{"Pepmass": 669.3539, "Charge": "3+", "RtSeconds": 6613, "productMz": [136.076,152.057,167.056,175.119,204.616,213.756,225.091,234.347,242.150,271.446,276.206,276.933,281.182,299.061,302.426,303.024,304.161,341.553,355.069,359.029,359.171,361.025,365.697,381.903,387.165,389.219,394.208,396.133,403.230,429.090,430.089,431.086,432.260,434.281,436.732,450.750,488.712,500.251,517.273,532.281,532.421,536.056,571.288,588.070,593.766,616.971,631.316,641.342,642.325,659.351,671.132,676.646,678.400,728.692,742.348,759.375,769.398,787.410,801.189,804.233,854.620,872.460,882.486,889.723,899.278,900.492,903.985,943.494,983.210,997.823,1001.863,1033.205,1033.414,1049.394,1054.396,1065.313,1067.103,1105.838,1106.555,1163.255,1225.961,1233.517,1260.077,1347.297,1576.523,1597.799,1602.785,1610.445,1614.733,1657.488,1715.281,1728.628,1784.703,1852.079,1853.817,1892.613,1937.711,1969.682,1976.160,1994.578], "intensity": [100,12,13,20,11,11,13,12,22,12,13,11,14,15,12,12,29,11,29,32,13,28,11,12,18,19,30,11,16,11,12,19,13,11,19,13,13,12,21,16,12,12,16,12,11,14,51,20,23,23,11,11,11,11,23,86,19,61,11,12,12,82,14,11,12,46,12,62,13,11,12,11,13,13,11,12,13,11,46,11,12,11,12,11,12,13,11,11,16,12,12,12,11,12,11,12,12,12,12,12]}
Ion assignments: y1 at 175.119; y2 at 304.161; y3 at 403.230; y5 at 631.316; y6 at 759.375; y7 at 872.460; y7^2 at 436.732; y8 at 943.494; y9 at 1106.555; y17^2 at 903.985; b5 at 517.273; b7 at 659.351; b9 at 787.410; b10 at 900.492; y6-17 at 742.348; b4-17 at 387.165; b5-17 at 500.251; b6-17 at 571.288; b7-18 at 641.342; b7-17 at 642.325; b9-18 at 769.398; b10-18 at 882.486; int(LQ) at 242.150; int(AGFL) at 389.219; Y immonium at 136.076
Best hit: QAGFLAAAGLYALQNNVER
Confidence in the match: 0.99
Elemental formula: C89H140N26O27
Calculated mass: 2005.0381 Da
Error: +0.9 ppm
Matched intensity: 47%
Bond coverage: 12 of 18
Protein: Aromatic amino acid beta-eliminating lyase/threonine aldolase domain-containing protein (CHLRE_10g423550v5, A8ICF1)
Location: 245-263
Protein's organism: Chlamydomonas reinhardtii
Measured neutral mass: 2005.040 Da
Order taken from the database: Q1-A2, G3-L5, A8-G9

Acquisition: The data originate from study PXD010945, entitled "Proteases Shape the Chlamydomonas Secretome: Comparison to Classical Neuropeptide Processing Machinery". Sample species: Chlamydomonas reinhardtii. Conditions of this sample: material: soluble secretome of mating gametes; extract: SDS-PAGE gel slice, tryptic digest. The digestion used trypsin. The measurements were made on Orbitrap Fusion.